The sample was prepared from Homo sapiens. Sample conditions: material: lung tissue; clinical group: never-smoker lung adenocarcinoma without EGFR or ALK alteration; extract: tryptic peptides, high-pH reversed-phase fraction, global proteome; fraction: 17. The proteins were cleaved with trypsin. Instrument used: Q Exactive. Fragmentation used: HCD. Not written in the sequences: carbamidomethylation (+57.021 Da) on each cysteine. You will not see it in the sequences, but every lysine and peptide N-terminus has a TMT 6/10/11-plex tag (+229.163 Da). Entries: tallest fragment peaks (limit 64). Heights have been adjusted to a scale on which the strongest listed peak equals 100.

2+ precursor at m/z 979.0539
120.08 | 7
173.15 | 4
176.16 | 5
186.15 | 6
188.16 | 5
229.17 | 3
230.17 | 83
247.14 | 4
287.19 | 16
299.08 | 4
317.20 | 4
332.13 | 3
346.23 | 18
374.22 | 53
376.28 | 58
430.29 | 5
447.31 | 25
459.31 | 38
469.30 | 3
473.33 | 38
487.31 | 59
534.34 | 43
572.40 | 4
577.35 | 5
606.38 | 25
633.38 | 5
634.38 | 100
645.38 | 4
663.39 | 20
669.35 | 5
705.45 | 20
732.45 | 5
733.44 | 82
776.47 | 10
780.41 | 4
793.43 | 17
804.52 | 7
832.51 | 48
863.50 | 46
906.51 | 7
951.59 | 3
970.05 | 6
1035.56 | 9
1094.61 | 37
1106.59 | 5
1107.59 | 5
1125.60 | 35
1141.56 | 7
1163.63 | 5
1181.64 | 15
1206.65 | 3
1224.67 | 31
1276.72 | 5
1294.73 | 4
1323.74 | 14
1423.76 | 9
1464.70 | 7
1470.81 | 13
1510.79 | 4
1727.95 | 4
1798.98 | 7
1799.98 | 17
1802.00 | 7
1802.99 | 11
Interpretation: GSIFVVFDSIESAK
Estimated confidence: very high
Elemental formula: C85[13C]8H147N17[15N]2O26 | Calculated mass: 1956.0974 Da | Error: -2.1 ppm | Intensity explained: 83% | Bonds covered: 12 of 13 | Taxon: Homo sapiens | Precursor neutral mass: 1956.093 Da | Stretches of unproven order: F7-D8
Annotated peaks:
120.08 | 7 imm. F
173.15 | 4 n/a
176.16 | 5 n/a
186.15 | 6 n/a
188.16 | 5 n/a
229.17 | 3 n/a
230.17 | 83 tag ion
247.14 | 4 FV internal
287.19 | 16 b1
299.08 | 4 n/a
317.20 | 4 n/a
332.13 | 3 n/a
346.23 | 18 a2
374.22 | 53 b2
376.28 | 58 y1
430.29 | 5 y2-NH3
447.31 | 25 y2
459.31 | 38 a3
469.30 | 3 b3-H2O
473.33 | 38 n/a
487.31 | 59 b3
534.34 | 43 y3
572.40 | 4 n/a
577.35 | 5 n/a
606.38 | 25 a4
633.38 | 5 n/a
634.38 | 100 b4
645.38 | 4 y4-H2O
663.39 | 20 y4
669.35 | 5 n/a
705.45 | 20 a5
732.45 | 5 n/a
733.44 | 82 b5
776.47 | 10 y5
780.41 | 4 n/a
793.43 | 17 n/a
804.52 | 7 a6
832.51 | 48 b6
863.50 | 46 y6
906.51 | 7 n/a
951.59 | 3 n/a
970.05 | 6 parent-H2O^2
1035.56 | 9 n/a
1094.61 | 37 b8
1106.59 | 5 n/a
1107.59 | 5 y8-H2O
1125.60 | 35 y8
1141.56 | 7 n/a
1163.63 | 5 b9-H2O
1181.64 | 15 b9
1206.65 | 3 y9-H2O
1224.67 | 31 y9
1276.72 | 5 b10-H2O
1294.73 | 4 b10
1323.74 | 14 y10
1423.76 | 9 b11
1464.70 | 7 n/a
1470.81 | 13 y11
1510.79 | 4 b12
1727.95 | 4 n/a
1798.98 | 7 n/a
1799.98 | 17 n/a
1802.00 | 7 n/a
1802.99 | 11 n/a